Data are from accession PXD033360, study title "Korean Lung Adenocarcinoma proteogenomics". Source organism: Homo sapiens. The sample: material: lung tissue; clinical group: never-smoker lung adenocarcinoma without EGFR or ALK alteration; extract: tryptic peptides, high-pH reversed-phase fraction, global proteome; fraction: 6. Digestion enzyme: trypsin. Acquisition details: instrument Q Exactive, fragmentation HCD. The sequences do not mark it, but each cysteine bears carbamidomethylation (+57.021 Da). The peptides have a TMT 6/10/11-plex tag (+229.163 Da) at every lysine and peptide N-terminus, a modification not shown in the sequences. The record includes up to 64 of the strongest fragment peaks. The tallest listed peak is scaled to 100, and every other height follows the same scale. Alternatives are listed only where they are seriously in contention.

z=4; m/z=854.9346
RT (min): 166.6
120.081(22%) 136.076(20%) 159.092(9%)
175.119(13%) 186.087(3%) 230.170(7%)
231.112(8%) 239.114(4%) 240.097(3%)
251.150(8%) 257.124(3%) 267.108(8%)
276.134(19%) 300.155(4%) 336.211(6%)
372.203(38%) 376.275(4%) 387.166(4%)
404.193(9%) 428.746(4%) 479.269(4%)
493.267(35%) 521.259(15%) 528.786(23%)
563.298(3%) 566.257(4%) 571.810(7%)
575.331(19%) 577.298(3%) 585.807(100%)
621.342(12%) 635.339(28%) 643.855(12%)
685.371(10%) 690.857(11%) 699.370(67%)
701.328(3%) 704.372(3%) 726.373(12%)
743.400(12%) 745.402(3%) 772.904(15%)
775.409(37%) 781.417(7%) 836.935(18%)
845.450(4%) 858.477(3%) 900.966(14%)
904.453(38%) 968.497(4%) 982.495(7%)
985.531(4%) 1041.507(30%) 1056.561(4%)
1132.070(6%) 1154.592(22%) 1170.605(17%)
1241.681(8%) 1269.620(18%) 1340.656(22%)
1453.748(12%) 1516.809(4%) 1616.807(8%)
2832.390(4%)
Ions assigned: 585.807: b_8^2, 699.370: b_10^2, 372.203: b_4^2, 904.453: y_7, 775.409: y_6, 493.267: b_6^2, 1041.507: y_8, 635.339: b_9^2, 528.786: b_7^2, 1340.656: y_11, 1154.592: y_9, 120.081: imm. F, 136.076: imm. Y, 276.134: QF internal, 575.331: y_4, 1269.620: y_10, 836.935: b_12^2, 1170.605: b_8, 521.259: y_8^2, 772.904: b_11^2, 900.966: b_13^2, 175.119: y_1, 1453.748: y_12, 743.400: b_4, 726.373: b_4-17, 690.857: b_10-17^2, 404.193: QFQ internal, 159.092: imm. W, 267.108: HE internal, 251.150: LH internal, 1616.807: y_13, 230.170: cleaved tag, 982.495: b_14^2, 1132.070: b_17^2, 968.497: b_6-17, 239.114: HE-28 internal, 1056.561: b_7, 985.531: b_6, 300.155: LAD internal, 428.746: b_5^2, 704.372: y_5, 257.124: QQ internal, 186.087: AN internal, 577.298: b_8-17^2
Assignment: RQNDLEANVQFQQYLADLHEAETWIR
Certainty: 0.99
Precursor error: -0.6 ppm
Backbone bonds with an ion: 20 of 25
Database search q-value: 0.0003
From protein: Spectrin alpha chain, erythrocytic 1 (SPTA1, P02549)
Location: 891-916
Precursor neutral mass: 3415.709 Da